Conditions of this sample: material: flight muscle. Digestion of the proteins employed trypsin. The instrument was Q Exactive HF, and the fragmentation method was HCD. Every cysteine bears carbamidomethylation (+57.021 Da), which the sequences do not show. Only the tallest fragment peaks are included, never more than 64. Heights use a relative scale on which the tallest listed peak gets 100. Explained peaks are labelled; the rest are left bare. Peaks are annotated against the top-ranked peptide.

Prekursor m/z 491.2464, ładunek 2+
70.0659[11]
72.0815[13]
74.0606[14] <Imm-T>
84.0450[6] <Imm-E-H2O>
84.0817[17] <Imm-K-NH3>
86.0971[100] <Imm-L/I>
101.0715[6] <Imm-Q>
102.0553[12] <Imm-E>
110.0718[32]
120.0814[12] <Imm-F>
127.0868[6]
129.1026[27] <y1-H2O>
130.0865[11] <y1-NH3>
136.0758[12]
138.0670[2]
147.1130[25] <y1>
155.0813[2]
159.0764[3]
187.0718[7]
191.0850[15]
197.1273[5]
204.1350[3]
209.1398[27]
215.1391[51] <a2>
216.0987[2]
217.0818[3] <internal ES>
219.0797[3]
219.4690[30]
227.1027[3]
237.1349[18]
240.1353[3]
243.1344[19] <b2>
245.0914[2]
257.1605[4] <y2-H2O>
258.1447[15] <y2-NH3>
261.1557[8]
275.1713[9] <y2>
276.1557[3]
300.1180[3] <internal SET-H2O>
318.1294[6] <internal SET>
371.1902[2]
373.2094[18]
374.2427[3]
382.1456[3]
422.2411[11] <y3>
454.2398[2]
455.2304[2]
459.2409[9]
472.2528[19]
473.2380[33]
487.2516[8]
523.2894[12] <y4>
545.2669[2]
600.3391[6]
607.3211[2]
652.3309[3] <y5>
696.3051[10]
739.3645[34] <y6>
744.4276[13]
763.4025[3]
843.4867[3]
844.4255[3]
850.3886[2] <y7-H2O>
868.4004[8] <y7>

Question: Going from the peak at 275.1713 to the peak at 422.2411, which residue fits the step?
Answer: gap=147.0698; residue=phenylalanine (F); residue mass=147.0684

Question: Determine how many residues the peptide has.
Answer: Residue count: 8.

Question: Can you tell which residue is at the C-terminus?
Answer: Residue: lysine (K).

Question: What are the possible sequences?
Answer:
* LESETFQK (very strong, 99%)
Probable co-eluting peptide: M(+15.99)AYINPEK [z=2] - 219.0797: b2; 276.1557: y2; 373.2094: y3; 382.1456: b3; 487.2516: y4; 600.3391: y5; 763.4025: y6